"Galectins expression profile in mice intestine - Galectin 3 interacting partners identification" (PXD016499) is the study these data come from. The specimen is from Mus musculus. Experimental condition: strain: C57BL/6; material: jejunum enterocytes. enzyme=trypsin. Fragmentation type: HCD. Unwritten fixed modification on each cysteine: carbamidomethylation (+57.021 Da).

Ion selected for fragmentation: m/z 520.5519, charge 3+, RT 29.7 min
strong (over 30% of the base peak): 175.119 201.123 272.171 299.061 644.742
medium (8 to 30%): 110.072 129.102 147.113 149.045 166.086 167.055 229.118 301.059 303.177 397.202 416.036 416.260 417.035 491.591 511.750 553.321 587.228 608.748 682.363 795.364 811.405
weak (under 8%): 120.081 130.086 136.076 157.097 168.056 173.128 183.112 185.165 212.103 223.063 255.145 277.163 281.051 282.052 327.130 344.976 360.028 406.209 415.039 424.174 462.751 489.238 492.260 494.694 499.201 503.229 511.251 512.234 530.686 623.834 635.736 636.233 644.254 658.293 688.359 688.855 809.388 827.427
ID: VEGTPNDPNPNDPR + a calcium ion in place of two protons (+37.947 Da) (site open)
Certainty: about even
Precursor neutral mass: 1558.634 Da
Fragment matches: 175.119 y1, 201.123 a2, 229.118 b2, 255.145 y2-NH3, 272.171 y2, 327.130 internal-PND, 587.228 y10++, 809.388 y7